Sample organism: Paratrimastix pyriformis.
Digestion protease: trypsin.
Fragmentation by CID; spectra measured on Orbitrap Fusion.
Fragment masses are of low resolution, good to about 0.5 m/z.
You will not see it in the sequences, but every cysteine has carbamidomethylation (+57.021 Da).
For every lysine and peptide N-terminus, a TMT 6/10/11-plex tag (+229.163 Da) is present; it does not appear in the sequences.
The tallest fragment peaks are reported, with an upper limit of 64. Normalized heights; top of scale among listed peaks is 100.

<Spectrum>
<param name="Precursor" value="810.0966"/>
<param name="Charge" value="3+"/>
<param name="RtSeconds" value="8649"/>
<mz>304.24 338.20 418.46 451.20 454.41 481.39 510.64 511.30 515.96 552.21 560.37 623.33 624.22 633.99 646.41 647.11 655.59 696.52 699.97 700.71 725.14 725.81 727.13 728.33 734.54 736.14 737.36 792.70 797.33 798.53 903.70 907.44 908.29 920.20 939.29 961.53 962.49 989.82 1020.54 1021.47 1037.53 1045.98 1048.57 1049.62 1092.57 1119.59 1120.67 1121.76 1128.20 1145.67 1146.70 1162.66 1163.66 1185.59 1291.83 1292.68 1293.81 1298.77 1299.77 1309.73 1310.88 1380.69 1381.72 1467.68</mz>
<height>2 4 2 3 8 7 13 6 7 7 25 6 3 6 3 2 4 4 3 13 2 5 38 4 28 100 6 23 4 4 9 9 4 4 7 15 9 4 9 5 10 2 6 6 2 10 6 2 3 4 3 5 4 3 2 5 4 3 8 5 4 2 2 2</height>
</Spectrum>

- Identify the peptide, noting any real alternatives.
  TDFDQALVFNSPQIATLYR
ID confidence: 99%

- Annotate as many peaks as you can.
  338.20 (y2), 451.20 (y3), 454.41 (b6++), 481.39 (y8++), 552.21 (y4), 560.37 (b8++), 623.33 (y5), 624.22 (y5 13C), 633.99 (b9++), 734.54 (b11++), 903.70 (b14++), 907.44 (b6), 908.29 (b6 13C), 961.53 (y8), 962.49 (y8 13C), 1020.54 (b7), 1021.47 (b7 13C), 1037.53 (b17-H2O++ or b17-NH3++), 1048.57 (y9), 1119.59 (b8), 1120.67 (b8 13C), 1162.66 (y10), 1163.66 (y10 13C), 1292.68 (y11-NH3), 1293.81 (y11-NH3 13C), 1309.73 (y11), 1310.88 (y11 13C), 1380.69 (b10), 1381.72 (b10 13C), 1467.68 (b11)

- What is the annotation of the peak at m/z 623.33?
  m/z 623.33 is y5: the last 5 residues (ATLYR), charge 1+.

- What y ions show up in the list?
  y2, y3, y4, y5, y8, y9, y10 and y11.

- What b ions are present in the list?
  b6, b7, b8, b9, b10, b11 and b14.